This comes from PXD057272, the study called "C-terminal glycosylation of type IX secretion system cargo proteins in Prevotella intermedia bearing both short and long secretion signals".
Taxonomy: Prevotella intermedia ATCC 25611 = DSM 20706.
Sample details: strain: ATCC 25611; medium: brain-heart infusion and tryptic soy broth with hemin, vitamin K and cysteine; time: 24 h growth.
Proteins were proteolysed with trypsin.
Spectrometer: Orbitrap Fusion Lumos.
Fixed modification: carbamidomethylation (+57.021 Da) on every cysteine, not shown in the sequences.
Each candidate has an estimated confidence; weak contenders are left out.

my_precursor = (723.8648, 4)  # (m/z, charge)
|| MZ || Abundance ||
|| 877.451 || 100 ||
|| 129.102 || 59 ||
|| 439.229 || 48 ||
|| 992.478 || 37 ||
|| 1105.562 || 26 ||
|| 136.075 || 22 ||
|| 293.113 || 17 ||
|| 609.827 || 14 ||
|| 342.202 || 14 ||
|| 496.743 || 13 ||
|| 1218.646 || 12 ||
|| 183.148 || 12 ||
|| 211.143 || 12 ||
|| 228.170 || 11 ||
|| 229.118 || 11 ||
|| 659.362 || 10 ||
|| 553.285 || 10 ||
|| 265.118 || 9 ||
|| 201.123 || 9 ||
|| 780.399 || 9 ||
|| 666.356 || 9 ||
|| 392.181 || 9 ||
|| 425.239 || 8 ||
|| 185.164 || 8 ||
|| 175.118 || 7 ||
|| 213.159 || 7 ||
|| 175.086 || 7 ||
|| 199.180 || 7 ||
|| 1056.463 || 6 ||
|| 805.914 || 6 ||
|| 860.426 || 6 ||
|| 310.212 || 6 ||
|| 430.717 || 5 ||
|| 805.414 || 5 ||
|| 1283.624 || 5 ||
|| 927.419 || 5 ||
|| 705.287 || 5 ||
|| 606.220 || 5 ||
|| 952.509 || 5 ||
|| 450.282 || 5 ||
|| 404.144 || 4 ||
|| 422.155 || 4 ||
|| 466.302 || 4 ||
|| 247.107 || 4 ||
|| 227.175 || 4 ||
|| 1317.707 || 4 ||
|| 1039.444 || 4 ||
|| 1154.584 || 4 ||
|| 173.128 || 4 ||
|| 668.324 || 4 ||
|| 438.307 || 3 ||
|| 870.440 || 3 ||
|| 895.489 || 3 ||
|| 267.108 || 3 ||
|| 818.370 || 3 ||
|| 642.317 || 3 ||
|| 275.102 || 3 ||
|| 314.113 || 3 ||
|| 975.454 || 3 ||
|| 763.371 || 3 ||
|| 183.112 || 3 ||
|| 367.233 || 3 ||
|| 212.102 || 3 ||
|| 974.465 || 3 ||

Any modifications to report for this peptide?
Yes, the peptide is modified: oxidation on W10.

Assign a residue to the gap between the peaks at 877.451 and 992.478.
The separation is 115.027, consistent with aspartate (D) at residue mass 115.027.

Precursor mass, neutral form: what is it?
Result 2891.430 Da; calc: (m/z − 1.00728) × 4.

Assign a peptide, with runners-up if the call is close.
VKPLVDENGW(+15.99)EYEVLLDPNSEFKR (prob. 90%)

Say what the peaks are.
imm(Y) 136.075
y1 175.118
internal LV-CO 185.164
internal LL-CO 199.180
internal EV-CO 201.123
b2-NH3 211.143
internal PN 212.102
internal LV 213.159
internal LL 227.175
b2 228.170
internal EV 229.118
internal EY-CO 265.118
internal EY-H2O 275.102
internal EY 293.113
internal PLV 310.212
internal EVL 342.202
internal YEV 392.181
internal EYE-H2O 404.144
internal EYE 422.155
internal PLVD 425.239
y7-NH3 2+ 430.717
b4 438.307
y7 2+ 439.229
y3 450.282
y8 2+ 496.743
y9 2+ 553.285
y10 2+ 609.827
b11 2+ 642.317
y11 2+ 659.362
y5 666.356
internal PLVDEN 668.324
y6-NH3 763.371
y6 780.399
y13 2+ 805.414
y13 2+ isotope 805.914
y7-NH3 860.426
y7 877.451
b8 895.489
b9 952.509
y8-H2O 974.465
y8-NH3 975.454
y8 992.478
y9 1105.562
b10 1154.584
y10 1218.646
b11 1283.624
y11 1317.707

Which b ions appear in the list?
b2, b4, b8, b9, b10 and b11.